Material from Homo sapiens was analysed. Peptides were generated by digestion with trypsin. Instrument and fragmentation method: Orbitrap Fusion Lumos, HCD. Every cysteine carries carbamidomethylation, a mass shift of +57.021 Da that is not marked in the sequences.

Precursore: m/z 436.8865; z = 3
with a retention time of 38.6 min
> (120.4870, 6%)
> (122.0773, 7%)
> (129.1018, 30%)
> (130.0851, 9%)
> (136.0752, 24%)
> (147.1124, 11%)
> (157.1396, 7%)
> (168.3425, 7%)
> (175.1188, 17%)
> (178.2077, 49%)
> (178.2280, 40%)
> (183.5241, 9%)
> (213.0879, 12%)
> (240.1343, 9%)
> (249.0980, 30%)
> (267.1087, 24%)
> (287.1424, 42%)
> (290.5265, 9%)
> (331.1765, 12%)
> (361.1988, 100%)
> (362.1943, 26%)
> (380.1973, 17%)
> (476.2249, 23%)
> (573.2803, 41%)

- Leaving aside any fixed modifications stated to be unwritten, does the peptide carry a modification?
  Yes: a diglycine remnant of ubiquitin on K4.

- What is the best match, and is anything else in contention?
  1. EHIK[+114.0429]NPDWR [99%]

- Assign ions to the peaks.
  361.1988: y_2
287.1424: y_4++
573.2803: y_4
249.0980: b_2-H2O
267.1087: b_2
476.2249: y_3
380.1973: b_3
175.1188: y_1
213.0879: internal-PD

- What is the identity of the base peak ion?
  That's y_2 at m/z 361.1988, in other words the last 2 residues (WR), charge 1+.

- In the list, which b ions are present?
  b2 and b3.

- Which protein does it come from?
  Importin subunit beta-1 (KPNB1, Q14974), residues 373 to 381.

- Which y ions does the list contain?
  y1, y2, y3 and y4.